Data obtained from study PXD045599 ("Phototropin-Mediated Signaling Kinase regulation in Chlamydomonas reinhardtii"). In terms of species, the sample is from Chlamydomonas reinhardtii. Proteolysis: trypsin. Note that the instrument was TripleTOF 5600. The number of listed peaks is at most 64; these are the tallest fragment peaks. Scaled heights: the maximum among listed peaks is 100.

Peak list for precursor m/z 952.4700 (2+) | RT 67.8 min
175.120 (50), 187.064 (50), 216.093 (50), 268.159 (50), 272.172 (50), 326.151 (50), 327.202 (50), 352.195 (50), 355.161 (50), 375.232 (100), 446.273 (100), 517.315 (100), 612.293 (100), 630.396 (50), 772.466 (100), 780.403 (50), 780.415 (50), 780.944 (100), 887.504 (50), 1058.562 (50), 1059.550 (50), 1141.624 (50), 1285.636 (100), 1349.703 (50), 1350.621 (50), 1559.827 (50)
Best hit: SGAEPLGSM(ox)GNDAALAALSR, very high, 99%
Modifications: oxidation on M9
Calculated mass: 1902.9105 Da
Error: +7.8 ppm
Matched intensity: 52%
Backbone bonds with an ion: 10 of 19
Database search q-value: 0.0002
Source protein: glutamate synthase (NADH) (CHLRE_13g592200v5, A0A2K3D151)
Protein positions: 591-610
Observed mass: 1902.925 Da
Order not fixed by the main ion series: S1-E4, P5-G7, S8-M9, G10-N11, L18-S19
Annotation: {"y1 +R": 175.120, "y3 +LS": 375.232, "y4 +A": 446.273, "y5 +A": 517.315, "y6 +L": 630.396, "y8 +AA": 772.466, "y9 +D": 887.504, "y11 +GN": 1058.562, "y16^2+": 780.403, "b7": 612.293, "AALA internal": 327.202, "GAEP internal": 355.161}